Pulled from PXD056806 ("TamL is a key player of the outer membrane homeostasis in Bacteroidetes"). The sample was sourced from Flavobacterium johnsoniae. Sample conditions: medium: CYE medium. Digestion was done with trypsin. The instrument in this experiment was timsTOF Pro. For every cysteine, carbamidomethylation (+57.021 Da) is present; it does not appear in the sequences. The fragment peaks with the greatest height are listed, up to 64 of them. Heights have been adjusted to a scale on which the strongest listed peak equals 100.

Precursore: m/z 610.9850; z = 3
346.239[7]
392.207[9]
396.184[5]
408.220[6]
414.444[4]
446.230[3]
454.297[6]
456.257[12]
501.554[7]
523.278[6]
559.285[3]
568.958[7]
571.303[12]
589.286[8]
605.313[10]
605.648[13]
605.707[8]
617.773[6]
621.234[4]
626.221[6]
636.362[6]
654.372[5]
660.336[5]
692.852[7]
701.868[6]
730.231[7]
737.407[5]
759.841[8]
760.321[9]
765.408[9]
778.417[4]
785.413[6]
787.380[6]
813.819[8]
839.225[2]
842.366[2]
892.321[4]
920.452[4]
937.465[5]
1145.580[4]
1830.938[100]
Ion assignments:
  654.372 y5
  392.207 y6++ +E
  456.257 y7++ +K
  765.408 y12++
  589.286 b10++
  523.278 y4-H2O
  692.852 y11-NH3++
  605.313 precursor-NH3+++
  1830.938 precursor
  605.648 precursor-NH3+++ isotope
Best match: DSVKEFVDKELWAHK - 0.90
Formula: C84H127N21O25
Explained intensity: 51%
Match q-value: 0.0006
Residues the ladder does not order: D1-V3, K4-D8, L11-K15